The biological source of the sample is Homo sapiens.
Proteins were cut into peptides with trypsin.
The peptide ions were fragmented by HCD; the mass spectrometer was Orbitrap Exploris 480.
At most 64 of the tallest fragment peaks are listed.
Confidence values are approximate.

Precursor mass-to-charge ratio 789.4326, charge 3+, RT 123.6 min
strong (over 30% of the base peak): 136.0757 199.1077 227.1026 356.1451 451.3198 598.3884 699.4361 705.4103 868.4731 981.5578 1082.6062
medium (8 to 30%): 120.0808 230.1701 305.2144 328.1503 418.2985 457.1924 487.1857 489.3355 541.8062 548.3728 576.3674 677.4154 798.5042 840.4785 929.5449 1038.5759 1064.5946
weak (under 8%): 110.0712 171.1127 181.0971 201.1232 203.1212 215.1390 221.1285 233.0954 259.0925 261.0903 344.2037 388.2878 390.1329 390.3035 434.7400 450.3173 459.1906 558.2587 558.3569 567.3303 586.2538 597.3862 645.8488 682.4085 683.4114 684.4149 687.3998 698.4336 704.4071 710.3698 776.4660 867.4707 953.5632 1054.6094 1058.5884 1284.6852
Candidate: [TMTpro]-LASEYLTPEEMVTFK[TMTpro] (prob. 99%)
Modifications: a TMTpro tag on the N-terminus and a TMTpro tag on K15; Molecular formula: C96[13C]14H174N18[15N]4O32S; Calculated mass: 2365.2736 Da; Precursor mass error: +1.0 ppm; Explained intensity: 88%; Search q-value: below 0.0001; Source protein: U4/U6.U5 tri-snRNP-associated protein 1 (SART1, O43290); Location: 386-400; Species: Homo sapiens; Order not shown by the fragments: P8-E9
Labelled peaks:
451.3198  y1
598.3884  y2
699.4361  y3
798.5042  y4
929.5449  y5
1058.5884  y6
1284.6852  y8
418.2985  b1
489.3355  b2
576.3674  b3
705.4103  b4
868.4731  b5
981.5578  b6
1082.6062  b7
682.4085  y3-NH3
558.3569  b3-H2O
687.3998  b4-H2O
1064.5946  b7-H2O
390.3035  a1
548.3728  a3
677.4154  a4
840.4785  a5
953.5632  a6
1054.6094  a7
171.1127  internal TP-CO
181.0971  internal TP-H2O
199.1077  internal TP
201.1232  internal VT
215.1390  internal LT
227.1026  internal PE
233.0954  internal EM-CO
259.0925  internal EE
261.0903  internal EM
328.1503  internal TPE
356.1451  internal PEE
390.1329  internal EEM
457.1924  internal TPEE
487.1857  internal PEEM
586.2538  internal PEEMV
120.0808  imm. F
136.0757  imm. Y
305.2144  cleaved tag